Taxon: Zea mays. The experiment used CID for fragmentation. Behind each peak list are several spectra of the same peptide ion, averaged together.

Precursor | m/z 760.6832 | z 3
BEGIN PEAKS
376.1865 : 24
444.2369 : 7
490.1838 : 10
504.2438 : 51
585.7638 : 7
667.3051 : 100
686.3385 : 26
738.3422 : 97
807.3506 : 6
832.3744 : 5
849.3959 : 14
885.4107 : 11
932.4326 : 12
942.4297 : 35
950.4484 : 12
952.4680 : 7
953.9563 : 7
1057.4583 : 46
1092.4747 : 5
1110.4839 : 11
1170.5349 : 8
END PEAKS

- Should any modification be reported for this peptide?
  Modified: yes (carbamidomethylation on C10).

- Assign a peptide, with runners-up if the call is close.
  SAAITNQYTC(cam)LDGFAYQSGGR (0.99)

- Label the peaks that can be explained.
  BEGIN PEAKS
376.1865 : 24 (y4)
444.2369 : 7 (b5)
490.1838 : 10 (internal-TC(cam)LD)
504.2438 : 51 (y5)
585.7638 : 7 (y11(2+))
667.3051 : 100 (y6)
686.3385 : 26 (b7)
738.3422 : 97 (y7)
807.3506 : 6 (?)
832.3744 : 5 (b8-17)
849.3959 : 14 (b8)
885.4107 : 11 (y8)
932.4326 : 12 (b9-18)
942.4297 : 35 (y9)
950.4484 : 12 (b9)
952.4680 : 7 (?)
953.9563 : 7 (?)
1057.4583 : 46 (y10)
1092.4747 : 5 (b10-18)
1110.4839 : 11 (b10)
1170.5349 : 8 (y11)
END PEAKS

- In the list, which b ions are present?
  b5, b7, b8, b9 and b10.

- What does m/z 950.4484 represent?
  m/z 950.4484 is due to b9, that is, the first 9 residues (SAAITNQYT), charge 1+.